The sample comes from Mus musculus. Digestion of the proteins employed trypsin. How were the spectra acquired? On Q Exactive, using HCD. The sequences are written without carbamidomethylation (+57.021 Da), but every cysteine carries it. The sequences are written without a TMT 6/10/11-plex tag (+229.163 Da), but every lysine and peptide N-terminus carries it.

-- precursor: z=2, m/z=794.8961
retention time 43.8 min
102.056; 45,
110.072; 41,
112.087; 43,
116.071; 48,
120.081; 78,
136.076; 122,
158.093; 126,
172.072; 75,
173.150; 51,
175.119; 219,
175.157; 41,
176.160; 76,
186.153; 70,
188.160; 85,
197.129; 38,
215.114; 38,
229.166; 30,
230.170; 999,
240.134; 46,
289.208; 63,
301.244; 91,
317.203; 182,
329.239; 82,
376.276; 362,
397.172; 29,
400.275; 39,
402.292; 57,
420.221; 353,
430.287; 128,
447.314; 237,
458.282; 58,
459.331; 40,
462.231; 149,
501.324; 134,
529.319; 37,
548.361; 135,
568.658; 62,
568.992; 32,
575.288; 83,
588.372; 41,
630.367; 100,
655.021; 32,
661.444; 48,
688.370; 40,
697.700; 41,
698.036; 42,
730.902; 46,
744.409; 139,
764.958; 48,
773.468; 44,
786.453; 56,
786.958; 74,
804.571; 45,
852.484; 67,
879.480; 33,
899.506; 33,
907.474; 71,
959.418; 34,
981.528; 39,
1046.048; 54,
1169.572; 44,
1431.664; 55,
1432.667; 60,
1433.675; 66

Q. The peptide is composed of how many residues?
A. Peptide length = 12 residues.

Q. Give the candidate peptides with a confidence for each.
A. SLAENYFDSTGR
Match confidence: confident, 99%
Close rivals: none found

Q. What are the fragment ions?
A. 102.056 = immonium E; 112.087 = immonium R-NH3; 120.081 = immonium F; 136.076 = immonium Y; 158.093 = y1-NH3; 175.119 = y1; 215.114 = y2-NH3; 230.170 = cleaved tag; 289.208 = a1; 317.203 = b1; 402.292 = a2; 420.221 = y4; 430.287 = b2; 501.324 = b3; 630.367 = b4; 744.409 = b5; 879.480 = a6; 907.474 = b6; 959.418 = y8; 1169.572 = b8